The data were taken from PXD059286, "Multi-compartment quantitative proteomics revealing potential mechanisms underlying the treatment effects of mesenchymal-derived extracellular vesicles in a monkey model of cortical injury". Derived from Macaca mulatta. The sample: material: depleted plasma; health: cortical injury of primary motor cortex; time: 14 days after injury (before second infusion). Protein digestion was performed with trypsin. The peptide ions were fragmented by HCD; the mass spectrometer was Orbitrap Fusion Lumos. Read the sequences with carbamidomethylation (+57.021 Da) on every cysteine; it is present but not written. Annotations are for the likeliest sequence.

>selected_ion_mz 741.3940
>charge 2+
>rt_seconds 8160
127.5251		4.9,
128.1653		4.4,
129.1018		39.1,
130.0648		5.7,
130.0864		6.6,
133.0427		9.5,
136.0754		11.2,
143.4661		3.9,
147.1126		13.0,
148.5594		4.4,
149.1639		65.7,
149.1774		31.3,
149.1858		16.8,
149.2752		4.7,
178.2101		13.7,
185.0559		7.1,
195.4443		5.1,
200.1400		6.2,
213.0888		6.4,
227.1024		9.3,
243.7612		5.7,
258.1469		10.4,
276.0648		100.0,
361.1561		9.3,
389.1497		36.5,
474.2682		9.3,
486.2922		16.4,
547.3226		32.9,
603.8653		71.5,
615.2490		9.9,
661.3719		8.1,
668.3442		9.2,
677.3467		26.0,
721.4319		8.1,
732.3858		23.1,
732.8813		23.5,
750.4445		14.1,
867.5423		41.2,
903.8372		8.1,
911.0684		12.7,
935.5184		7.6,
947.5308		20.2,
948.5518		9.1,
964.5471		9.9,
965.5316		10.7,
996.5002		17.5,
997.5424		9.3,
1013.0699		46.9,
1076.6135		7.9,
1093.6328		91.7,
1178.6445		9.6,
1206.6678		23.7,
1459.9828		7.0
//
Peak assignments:
y1 +K	147.1126
y4 +PLE	486.2922
y7 +PRK	867.5423
y9 +PE	1093.6328
y9++	547.3226
y10++ +L	603.8653
y11++ +D	661.3719
b2 +CD	276.0648
b3 +L	389.1497
b5 +PE	615.2490
b8 +PRK	996.5002
b11++ +PLE	668.3442
y1-H2O	129.1018
y1-NH3	130.0864
y2-H2O	258.1469
y9-NH3	1076.6135
a1	133.0427
a3	361.1561
p-H2O++	732.3858
p-NH3++	732.8813
int PE	227.1024
int PRKPLE	721.4319
Ranking:
1. CDLPEPRKPLEK (prob. 99%)
Modifications: only the fixed ones; Chemical formula: C64H108N18O20S; Theoretical neutral mass: 1480.7708 Da; Explained intensity: 59%; Cleavages seen: 6 of 11; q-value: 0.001; Measured neutral mass: 1480.773 Da